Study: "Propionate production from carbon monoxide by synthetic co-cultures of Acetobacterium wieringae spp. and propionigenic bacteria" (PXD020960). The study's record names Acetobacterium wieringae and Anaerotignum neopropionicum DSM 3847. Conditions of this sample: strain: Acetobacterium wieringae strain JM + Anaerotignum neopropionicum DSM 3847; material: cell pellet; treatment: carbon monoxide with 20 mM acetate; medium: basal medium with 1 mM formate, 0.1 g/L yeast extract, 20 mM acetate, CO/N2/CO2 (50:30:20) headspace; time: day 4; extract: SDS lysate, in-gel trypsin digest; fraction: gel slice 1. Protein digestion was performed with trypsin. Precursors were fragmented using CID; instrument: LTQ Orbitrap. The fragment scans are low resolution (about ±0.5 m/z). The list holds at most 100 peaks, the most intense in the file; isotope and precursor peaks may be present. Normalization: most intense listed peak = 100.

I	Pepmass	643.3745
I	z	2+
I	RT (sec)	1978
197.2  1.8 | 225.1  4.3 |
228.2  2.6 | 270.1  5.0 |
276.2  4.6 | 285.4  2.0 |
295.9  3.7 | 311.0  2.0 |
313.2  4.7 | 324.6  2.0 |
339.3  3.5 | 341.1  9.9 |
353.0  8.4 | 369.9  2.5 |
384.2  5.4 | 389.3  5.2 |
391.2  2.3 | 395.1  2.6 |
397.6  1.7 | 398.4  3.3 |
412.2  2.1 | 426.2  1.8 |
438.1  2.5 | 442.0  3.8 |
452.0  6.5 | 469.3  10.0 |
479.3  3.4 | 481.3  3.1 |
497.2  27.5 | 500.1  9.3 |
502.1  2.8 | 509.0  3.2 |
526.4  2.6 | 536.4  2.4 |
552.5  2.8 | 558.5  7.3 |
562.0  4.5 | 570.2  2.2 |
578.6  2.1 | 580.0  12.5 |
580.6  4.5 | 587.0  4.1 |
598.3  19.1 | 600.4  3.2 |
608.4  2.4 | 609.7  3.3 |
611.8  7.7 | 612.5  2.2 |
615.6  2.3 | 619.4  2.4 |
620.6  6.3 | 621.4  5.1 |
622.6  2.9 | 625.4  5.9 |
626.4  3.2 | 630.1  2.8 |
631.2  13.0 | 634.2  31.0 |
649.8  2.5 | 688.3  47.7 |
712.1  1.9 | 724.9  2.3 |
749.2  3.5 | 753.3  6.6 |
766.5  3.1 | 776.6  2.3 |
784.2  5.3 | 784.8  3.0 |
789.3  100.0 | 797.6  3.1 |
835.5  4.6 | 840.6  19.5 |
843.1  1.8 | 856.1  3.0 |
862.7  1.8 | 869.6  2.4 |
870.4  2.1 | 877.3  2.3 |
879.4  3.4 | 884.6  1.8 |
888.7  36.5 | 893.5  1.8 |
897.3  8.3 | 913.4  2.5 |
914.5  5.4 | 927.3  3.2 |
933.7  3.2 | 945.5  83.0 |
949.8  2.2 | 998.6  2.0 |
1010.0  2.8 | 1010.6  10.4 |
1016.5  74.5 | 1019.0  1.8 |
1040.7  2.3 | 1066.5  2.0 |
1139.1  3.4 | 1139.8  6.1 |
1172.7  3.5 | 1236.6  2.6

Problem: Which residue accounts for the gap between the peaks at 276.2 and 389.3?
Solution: Between the peaks lies a gap of 113.1, matching leucine or isoleucine (L/I), for which the residue mass is 113.1.

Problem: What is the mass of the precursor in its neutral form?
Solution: Take the m/z, subtract 1.00728, multiply what remains by 2, and you get 1284.734 Da.

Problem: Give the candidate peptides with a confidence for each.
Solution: IGVAGVTGELLEK 99%

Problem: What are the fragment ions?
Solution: 270.1 -> b(3), 276.2 -> y(2), 313.2 -> a(4), 341.1 -> b(4), 389.3 -> y(3), 469.3 -> a(6), 479.3 -> b(6)-H2O, 497.2 -> b(6), 502.1 -> y(4), 580.0 -> b(7)-H2O, 598.3 -> b(7), 631.2 -> y(5), 634.2 -> p-H2O^2, 688.3 -> y(6), 789.3 -> y(7), 879.4 -> b(10)-H2O, 888.7 -> y(8), 897.3 -> b(10), 945.5 -> y(9), 1010.6 -> b(11), 1016.5 -> y(10), 1172.7 -> y(12)